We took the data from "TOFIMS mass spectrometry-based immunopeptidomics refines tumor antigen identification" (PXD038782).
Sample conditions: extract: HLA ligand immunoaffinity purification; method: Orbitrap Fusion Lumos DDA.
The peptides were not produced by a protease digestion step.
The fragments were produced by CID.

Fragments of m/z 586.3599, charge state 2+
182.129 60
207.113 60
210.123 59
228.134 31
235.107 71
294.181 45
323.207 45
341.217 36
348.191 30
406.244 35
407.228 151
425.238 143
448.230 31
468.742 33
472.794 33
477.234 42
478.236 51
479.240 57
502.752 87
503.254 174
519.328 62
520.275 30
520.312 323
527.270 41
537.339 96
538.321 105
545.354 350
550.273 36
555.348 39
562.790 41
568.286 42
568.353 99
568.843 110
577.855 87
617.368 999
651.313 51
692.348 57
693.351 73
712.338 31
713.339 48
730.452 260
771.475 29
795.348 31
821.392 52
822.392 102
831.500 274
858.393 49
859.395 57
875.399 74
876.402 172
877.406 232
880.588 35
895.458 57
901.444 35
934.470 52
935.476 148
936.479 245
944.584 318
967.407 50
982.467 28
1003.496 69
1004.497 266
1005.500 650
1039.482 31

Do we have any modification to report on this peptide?
Yep: oxidation on M8.

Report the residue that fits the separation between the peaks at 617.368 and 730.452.
Delta = 113.084; match: leucine or isoleucine (L/I) (residue mass 113.084).

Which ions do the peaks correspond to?
407.228 is y3+ +M[Oxidation]LK, 520.312 is y4+ +L, 617.368 is y5+ +P, 730.452 is y6+ +L, 831.500 is y7+ +T, 944.584 is y8+ +L, 472.794 is y8++, 228.134 is b2+ +QV, 341.217 is b3+ +L, 555.348 is b5+ +TL, 880.588 is y8-CH4SO+, 210.123 is b2-H2O+, 323.207 is b3-H2O+, 425.238 is b4-NH3+, 537.339 is b5-H2O+, 538.321 is b5-NH3+

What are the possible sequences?
QVLTLPLM[Oxidation]LK (confidence 99%)